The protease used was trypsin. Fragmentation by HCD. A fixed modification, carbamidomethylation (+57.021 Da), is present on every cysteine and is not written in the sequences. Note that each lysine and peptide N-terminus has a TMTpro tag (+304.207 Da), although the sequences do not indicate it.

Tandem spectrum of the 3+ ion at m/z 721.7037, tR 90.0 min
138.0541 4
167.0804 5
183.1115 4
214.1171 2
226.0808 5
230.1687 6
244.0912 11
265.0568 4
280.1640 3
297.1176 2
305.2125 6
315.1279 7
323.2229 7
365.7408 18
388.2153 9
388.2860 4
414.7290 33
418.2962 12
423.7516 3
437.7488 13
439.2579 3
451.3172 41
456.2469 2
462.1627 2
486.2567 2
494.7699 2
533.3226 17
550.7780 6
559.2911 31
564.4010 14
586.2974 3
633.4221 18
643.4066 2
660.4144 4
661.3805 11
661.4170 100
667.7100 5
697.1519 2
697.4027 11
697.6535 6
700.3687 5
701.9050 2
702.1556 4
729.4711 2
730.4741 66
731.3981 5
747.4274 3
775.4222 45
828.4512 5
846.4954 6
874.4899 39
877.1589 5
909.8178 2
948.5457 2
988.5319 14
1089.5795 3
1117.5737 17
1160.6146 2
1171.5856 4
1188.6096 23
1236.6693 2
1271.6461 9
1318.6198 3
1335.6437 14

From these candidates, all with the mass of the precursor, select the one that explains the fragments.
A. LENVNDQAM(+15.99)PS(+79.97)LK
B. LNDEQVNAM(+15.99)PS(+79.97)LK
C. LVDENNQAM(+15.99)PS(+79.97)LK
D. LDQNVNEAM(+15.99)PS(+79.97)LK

D, peptide LDQNVNEAM(+15.99)PS(+79.97)LK.

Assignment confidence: 99%
Peaks accounted for: 730.4741 (y4-H3PO4+) | 775.4222 (b4+) | 451.3172 (y1+) | 874.4899 (b5+) | 414.7290 (y4++) | 1188.6096 (b8+) | 633.4221 (y3-H3PO4+) | 365.7408 (y4-H3PO4++) | 533.3226 (b2+) | 1117.5737 (b7+) | 564.4010 (y2+) | 1335.6437 (b9+) | 988.5319 (b6+) | 418.2962 (b1+) | 244.0912 (int. DQ) | 661.3805 (b3+) | 1271.6461 (b9-CH4SO+) | 315.1279 (int. NEA) | 305.2125 (tag ion) | 846.4954 (a5+) | 828.4512 (y4+) | 731.3981 (y3+) | 700.3687 (precursor-CH4SO+++) | 1171.5856 (b8-NH3+) | 265.0568 (int. PS(+79.97)) | 747.4274 (a4+) | 1089.5795 (a7+) | 439.2579 (y5-H3PO4++) | 1318.6198 (b9-NH3+) | 948.5457 (y6-H3PO4+) | 214.1171 (int. NV) | 462.1627 (int. NEAM(+15.99)) | 297.1176 (int. NEA-H2O) | 1160.6146 (a8+)